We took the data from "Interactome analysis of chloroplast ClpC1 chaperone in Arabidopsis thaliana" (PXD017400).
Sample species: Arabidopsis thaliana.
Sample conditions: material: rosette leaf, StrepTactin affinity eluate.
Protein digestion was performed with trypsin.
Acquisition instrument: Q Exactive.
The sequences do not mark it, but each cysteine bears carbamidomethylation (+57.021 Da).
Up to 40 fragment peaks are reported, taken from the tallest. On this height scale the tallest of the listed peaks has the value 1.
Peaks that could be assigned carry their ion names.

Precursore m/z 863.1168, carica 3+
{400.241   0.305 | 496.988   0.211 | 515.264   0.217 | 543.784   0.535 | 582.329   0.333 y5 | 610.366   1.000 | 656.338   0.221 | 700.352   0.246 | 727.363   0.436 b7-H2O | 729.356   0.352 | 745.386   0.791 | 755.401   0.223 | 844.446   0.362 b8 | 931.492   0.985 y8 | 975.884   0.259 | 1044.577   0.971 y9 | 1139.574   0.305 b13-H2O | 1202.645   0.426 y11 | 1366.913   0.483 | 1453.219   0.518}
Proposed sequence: TLESNTVVAGGGAVESALSVYLEHLA
Certainty: about even, 60%
Measured neutral mass: 2586.329 Da